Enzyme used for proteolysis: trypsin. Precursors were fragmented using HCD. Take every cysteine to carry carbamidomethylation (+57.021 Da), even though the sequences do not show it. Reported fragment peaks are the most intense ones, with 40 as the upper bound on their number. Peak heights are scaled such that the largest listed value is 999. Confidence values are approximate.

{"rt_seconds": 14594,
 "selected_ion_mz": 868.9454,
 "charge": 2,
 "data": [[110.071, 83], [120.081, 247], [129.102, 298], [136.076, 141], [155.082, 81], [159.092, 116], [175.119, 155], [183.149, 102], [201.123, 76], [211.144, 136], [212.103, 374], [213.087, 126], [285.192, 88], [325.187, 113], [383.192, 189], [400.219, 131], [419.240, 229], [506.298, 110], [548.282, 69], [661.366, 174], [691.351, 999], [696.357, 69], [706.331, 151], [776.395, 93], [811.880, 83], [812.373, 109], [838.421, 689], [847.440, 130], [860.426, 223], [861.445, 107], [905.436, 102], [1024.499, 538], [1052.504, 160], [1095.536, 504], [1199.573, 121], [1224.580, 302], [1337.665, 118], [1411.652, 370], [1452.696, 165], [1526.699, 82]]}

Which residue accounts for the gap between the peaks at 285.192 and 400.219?
The separation is 115.027, consistent with aspartate (D) at residue mass 115.027.

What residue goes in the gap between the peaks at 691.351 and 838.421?
Measured gap 147.070 versus residue mass 147.068: a match to phenylalanine (F).

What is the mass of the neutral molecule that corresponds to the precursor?
1735.876 Da, from (m/z − 1.00728) × 2.

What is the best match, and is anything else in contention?
1) (carb)-KLDLEAWFPGSGAFR, 99%

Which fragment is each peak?
y7 at 691.351, y8 at 838.421, y9 at 1024.499, y10 at 1095.536, y11 at 1224.580, imm F at 120.081, prec-NH3++ at 860.426, b3-NH3 at 383.192, y13 at 1452.696, y1 at 175.119, b3 at 400.219, y12 at 1337.665, imm W at 159.092, b2 at 285.192, int. PG at 155.082, b6-NH3 at 696.357

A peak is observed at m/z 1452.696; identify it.
m/z 1452.696 is labelled y13, which refers to the last 13 residues (DLEAWFPGSGAFR), charge 1+.

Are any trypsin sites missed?
1 (after K1).

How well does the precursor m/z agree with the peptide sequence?
The calculated m/z equals 868.9414; accordingly, the error equals +4.6 ppm.

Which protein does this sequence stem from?
Serine--tRNA ligase, cytoplasmic (SARS1, P49591), residues 376 to 390.